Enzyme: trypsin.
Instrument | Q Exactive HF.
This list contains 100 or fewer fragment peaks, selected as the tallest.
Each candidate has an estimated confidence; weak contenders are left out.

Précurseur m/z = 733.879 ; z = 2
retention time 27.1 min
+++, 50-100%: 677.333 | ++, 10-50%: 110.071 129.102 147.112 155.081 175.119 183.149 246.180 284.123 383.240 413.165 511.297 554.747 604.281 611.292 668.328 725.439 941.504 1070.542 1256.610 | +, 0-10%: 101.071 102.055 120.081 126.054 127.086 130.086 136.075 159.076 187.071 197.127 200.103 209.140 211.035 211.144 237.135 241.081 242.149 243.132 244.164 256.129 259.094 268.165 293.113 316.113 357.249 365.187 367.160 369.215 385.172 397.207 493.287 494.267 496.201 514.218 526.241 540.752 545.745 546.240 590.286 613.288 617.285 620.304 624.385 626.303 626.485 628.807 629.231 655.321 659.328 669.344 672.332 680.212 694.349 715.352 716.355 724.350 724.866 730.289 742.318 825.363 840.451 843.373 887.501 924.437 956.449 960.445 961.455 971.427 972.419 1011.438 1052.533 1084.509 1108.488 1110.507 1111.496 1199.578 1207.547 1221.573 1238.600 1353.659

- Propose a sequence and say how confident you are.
  IPGEETDTIQHVK (99%)

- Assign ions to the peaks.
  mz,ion
147.112,y1
246.180,y2
383.240,y3
511.297,y4
624.385,y5
725.439,y6
840.451,y7
941.504,y8
1070.542,y9
1199.578,y10
1256.610,y11
628.807,y11²⁺
1353.659,y12
677.333,y12²⁺
211.144,b2
268.165,b3
397.207,b4
526.241,b5
742.318,b7
843.373,b8
956.449,b9
1084.509,b10
1221.573,b11
611.292,b11²⁺
129.102,y1-H2O
130.086,y1-NH3
493.287,y4-H2O
494.267,y4-NH3
1052.533,y9-H2O
1238.600,y11-H2O
620.304,y11-NH3²⁺
668.328,y12-H2O²⁺
825.363,b8-H2O
183.149,a2
369.215,a4
724.866,prec-H2O²⁺
127.086,PG-CO internal
155.081,PG internal
159.076,GE-CO internal
187.071,GE internal
209.140,HV-CO internal
237.135,HV internal
241.081,EE-H2O internal
242.149,IQ internal
259.094,EE internal
284.123,PGE internal
316.113,GEE internal
413.165,PGEE internal
101.071,Imm-Q
102.055,Imm-E
110.071,Imm-H

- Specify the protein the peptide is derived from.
  Carnitine O-palmitoyltransferase 1, liver isoform (Cpt1a, P97742), residues 317 to 329.